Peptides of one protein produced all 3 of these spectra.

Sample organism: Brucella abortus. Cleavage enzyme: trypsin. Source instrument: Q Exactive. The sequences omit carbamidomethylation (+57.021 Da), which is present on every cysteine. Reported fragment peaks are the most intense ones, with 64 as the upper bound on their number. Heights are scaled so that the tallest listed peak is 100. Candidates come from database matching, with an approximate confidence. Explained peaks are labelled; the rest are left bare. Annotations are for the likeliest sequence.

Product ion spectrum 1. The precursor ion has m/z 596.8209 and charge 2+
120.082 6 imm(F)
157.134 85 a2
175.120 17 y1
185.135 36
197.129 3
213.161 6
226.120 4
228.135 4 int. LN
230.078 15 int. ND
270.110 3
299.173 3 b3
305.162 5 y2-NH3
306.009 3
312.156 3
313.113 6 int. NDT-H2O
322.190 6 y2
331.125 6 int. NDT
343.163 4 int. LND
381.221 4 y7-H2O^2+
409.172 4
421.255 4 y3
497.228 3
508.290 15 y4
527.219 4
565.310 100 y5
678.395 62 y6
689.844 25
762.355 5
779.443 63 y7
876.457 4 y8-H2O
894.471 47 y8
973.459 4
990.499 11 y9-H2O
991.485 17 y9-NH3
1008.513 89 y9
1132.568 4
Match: ALNDTLGSVFR (very high)

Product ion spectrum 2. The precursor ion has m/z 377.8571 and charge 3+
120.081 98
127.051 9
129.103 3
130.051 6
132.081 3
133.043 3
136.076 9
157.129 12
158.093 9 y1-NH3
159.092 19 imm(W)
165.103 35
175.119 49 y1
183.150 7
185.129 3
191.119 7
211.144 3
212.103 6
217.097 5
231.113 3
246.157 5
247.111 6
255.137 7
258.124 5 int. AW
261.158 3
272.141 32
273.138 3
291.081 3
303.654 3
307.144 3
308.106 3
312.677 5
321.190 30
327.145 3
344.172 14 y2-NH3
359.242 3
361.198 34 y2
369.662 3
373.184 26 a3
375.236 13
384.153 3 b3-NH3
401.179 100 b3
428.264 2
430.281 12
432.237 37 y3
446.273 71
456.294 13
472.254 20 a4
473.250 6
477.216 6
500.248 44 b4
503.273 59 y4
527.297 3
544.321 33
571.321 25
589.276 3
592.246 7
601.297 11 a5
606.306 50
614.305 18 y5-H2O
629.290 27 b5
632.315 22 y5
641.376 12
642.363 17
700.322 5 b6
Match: RDEVEAAWR (very high)

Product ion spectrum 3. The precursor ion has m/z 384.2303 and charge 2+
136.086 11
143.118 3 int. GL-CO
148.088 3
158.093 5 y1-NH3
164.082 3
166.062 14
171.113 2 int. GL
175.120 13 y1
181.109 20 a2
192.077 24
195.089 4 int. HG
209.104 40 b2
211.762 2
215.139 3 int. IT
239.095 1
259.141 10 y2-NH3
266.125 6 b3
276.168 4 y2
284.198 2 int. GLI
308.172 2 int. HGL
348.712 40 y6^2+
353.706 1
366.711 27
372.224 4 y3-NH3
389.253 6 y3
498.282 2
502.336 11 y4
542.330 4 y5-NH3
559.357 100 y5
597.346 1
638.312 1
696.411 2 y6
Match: AHGLITR (very high)

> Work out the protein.
Glucose-6-phosphate 1-dehydrogenase (zwf, Q578Q7).

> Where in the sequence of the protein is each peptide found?
AHGLITR (136-142), ALNDTLGSVFR (161-171), RDEVEAAWR (439-447).

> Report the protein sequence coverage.
covered=27; length=491 residues; coverage=5%